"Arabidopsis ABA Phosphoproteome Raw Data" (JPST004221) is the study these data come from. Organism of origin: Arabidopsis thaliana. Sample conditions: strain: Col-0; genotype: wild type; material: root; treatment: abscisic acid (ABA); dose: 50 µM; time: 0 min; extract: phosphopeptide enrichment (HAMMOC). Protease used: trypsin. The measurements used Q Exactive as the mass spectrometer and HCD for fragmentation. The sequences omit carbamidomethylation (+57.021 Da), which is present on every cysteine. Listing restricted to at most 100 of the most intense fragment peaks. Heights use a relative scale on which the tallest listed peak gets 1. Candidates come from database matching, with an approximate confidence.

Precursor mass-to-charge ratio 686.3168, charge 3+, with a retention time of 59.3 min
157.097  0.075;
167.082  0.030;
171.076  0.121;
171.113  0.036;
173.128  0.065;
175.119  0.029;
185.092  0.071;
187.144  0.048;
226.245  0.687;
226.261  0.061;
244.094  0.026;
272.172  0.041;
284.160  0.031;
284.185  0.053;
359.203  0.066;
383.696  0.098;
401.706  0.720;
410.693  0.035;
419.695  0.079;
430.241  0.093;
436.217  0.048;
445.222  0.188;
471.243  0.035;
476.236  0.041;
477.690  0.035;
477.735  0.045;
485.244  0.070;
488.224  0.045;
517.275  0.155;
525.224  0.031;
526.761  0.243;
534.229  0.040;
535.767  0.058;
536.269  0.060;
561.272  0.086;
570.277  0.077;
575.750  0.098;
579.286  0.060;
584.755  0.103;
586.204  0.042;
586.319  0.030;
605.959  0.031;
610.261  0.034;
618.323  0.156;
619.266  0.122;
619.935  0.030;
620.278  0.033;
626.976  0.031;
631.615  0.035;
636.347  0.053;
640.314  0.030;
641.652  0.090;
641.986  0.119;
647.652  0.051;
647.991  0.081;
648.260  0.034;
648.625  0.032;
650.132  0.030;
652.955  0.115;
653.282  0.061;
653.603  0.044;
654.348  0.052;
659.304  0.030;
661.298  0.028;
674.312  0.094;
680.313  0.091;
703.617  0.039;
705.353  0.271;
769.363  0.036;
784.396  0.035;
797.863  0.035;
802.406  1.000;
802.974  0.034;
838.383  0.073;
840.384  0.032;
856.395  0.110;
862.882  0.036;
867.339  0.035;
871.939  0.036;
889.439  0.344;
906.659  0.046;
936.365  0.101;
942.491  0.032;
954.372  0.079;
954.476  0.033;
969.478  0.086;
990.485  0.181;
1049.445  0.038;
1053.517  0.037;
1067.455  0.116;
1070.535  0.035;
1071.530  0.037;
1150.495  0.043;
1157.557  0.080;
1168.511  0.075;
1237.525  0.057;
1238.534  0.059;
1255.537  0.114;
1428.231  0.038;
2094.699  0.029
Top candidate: S[Phospho]FDRPPSSLTSPSTSASPR
Reliability: 0.99
Competing matches: n/a
PTMs: phosphorylation on S1; Calculated mass: 2055.9263 Da; Matched intensity: 61%; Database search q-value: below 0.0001; Precursor neutral mass: 2055.929 Da; Residues whose order the peaks leave open: S1-F2, D3-R4, P5-S7
Identified fragments: 157.097 -> PS-CO internal | 167.082 -> PS-H2O internal | 175.119 -> y1 | 185.092 -> PS internal | 272.172 -> y2 | 359.203 -> y3 | 401.706 -> y8(2+) | 430.241 -> y4 | 436.217 -> y9-H2O(2+) | 445.222 -> y9(2+) | 477.690 -> b8(2+) | 485.244 -> b9-H3PO4(2+) | 488.224 -> b4-H3PO4 | 517.275 -> y5 | 525.224 -> b9-H2O(2+) | 534.229 -> b9(2+) | 535.767 -> b10-H3PO4(2+) | 536.269 -> b10-H3PO4(2+)+i | 575.750 -> b10-H2O(2+) | 579.286 -> b11-H3PO4(2+) | 584.755 -> b10(2+) | 586.204 -> b4 | 618.323 -> y6 | 619.266 -> b11-H2O(2+) | 680.313 -> precursor-H2O(3+) | 705.353 -> y7 | 769.363 -> b7-H3PO4 | 784.396 -> y8-H2O | 802.406 -> y8 | 856.395 -> b8-H3PO4 | 867.339 -> b7 | 871.939 -> y17(2+) | 889.439 -> y9 | 936.365 -> b8-H2O | 954.372 -> b8 | 969.478 -> b9-H3PO4 | 990.485 -> y10 | 1049.445 -> b9-H2O | 1067.455 -> b9 | 1070.535 -> b10-H3PO4 | 1071.530 -> b10-H3PO4+i | 1150.495 -> b10-H2O | 1157.557 -> b11-H3PO4 | 1168.511 -> b10 | 1237.525 -> b11-H2O | 1238.534 -> b11-H2O+i | 1255.537 -> b11